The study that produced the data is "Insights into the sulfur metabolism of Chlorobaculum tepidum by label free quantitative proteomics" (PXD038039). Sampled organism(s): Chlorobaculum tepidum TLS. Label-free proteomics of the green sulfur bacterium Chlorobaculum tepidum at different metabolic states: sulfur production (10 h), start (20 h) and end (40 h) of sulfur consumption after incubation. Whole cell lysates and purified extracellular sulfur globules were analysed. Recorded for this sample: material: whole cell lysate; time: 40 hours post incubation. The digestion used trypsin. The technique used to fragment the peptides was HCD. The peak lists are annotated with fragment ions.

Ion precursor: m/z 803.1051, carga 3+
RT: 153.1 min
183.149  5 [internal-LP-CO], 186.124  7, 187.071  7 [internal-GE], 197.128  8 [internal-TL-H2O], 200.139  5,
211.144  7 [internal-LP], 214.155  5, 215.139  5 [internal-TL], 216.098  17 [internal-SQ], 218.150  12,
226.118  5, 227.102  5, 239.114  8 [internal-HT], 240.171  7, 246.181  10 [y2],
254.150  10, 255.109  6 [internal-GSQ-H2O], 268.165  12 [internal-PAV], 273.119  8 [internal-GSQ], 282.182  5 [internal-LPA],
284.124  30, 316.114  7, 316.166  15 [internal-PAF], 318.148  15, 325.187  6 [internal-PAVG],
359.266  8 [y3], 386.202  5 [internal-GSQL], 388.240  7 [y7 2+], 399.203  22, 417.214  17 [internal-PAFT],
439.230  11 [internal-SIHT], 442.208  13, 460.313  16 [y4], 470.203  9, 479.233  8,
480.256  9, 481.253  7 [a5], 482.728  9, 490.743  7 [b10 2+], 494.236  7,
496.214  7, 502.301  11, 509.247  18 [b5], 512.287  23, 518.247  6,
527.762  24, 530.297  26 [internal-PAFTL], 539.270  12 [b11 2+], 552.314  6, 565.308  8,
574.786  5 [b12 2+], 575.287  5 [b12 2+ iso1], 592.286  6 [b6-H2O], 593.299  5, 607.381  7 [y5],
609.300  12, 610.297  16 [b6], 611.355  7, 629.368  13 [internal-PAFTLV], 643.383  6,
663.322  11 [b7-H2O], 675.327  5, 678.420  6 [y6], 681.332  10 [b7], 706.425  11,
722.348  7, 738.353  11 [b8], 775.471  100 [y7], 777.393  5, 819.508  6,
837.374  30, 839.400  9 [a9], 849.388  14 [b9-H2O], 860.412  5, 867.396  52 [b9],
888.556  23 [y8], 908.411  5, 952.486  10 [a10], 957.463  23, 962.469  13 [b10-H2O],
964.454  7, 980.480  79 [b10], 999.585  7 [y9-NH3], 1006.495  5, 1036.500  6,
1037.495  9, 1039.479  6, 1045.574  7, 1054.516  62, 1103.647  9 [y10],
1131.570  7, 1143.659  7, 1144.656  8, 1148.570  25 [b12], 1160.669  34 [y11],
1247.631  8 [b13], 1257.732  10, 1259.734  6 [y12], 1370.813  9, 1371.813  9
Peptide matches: {"GNSIHTAGELPAVGSQLPAFTLVK": "99%"}
Modified residues: none; Formula: C108H175N29O33; Mass error: +1.1 ppm; Share of listed intensity explained: 57%; Organism: Chlorobaculum tepidum
Likely co-fragmented peptide: VAM[Oxidation]PADWPNNLLIKDHVIIPPANNVEDAK, charge 4, m/z 803.42; its peaks: y2 218.150, b3 318.148, y6 675.327, y8 860.412, y9 957.463, y10 1054.516